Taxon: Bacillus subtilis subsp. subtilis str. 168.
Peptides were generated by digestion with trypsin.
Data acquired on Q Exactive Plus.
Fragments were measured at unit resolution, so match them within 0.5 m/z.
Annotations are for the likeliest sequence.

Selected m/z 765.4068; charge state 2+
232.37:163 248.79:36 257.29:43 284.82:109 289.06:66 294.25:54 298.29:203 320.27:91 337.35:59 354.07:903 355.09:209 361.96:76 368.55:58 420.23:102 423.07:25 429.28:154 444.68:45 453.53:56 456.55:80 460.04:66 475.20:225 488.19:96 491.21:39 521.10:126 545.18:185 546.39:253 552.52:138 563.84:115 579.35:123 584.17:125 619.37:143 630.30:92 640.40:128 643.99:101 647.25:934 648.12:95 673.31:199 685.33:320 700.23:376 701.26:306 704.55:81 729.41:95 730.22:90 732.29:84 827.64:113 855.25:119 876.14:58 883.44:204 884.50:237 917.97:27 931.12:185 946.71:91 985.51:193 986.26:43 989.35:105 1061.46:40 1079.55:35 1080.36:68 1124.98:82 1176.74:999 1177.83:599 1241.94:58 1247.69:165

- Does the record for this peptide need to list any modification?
  The answer is no.

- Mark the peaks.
  - y3, 289.06
- y5, 488.19
- y6, 545.18
- y8, 729.41
- y10, 883.44
- y12, 1079.55
- y13, 1176.74
- y14, 1247.69
- b4, 354.07
- b7, 647.25
- b8, 704.55
- b11, 985.51
- y7-H2O, 640.40
- y12-H2O, 1061.46
- b4-NH3, 337.35
- b7-NH3, 630.30
- a5, 423.07
- a7, 619.37
- b4 iso1, 355.09
- b7 iso1, 648.12
- y13 iso1, 1177.83

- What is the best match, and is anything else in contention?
  ANPAPPVGPALGQAGVN - 99%

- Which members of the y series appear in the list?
  y3, y5, y6, y8, y10, y12, y13 and y14.

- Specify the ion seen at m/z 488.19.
  The ion observed at m/z 488.19 is y5. It represents the last 5 residues (QAGVN), charge 1+.

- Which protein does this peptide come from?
  Large ribosomal subunit protein uL11 (rplK, Q06796), residues 18 to 34.

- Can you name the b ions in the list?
  b4, b7, b8 and b11.